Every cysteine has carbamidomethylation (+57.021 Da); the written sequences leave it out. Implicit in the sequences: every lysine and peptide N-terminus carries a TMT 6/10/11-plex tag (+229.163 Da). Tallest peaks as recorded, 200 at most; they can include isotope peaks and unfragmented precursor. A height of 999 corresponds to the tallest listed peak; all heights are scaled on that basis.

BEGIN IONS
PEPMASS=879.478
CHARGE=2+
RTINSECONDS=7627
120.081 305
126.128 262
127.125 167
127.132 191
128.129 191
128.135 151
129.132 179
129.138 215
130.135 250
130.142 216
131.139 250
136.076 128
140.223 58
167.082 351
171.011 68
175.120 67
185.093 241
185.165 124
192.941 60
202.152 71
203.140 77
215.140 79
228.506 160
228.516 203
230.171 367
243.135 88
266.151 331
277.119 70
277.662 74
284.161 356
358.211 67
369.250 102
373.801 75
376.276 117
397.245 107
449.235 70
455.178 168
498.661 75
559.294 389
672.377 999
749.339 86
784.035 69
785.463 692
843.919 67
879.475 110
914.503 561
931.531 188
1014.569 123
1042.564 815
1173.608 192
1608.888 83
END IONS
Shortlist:
1. EAELLEQMVPSVLA (0.99)
Elemental formula: C75[13C]4H133N16[15N]O25S
Calculated mass: 1756.9484 Da
Backbone bonds with an ion: 7 of 13
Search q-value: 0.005
From protein: Coatomer subunit beta (SEC26, P41810)
Residues: 131-144
Taxon: Saccharomyces cerevisiae
Stretches of unproven order: E1-E3, V9-V12, L13-A14
Peak annotations:
ion	m/z
reporter ion	126.13
reporter ion	127.13
reporter ion	127.13
reporter ion	128.13
reporter ion	128.14
reporter ion	129.13
reporter ion	129.14
reporter ion	130.14
reporter ion	130.14
reporter ion	131.14
internal-PS-H2O	167.08
internal-PS	185.09
y(2)	203.14
internal-EL-CO	215.14
cleaved tag	230.17
internal-EL	243.14
internal-VPS-H2O	266.15
internal-VPS	284.16
internal-PSVL	397.25
b(3)	559.29
b(4)	672.38
b(5)	785.46
b(6)	914.50
a(7)	1014.57
b(7)	1042.56
b(8)	1173.61

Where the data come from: Material from Saccharomyces cerevisiae was analysed. Sample conditions: strain: BY4743 (diploid); material: isolated nuclei. The protease used was trypsin. Instrument: Q Exactive.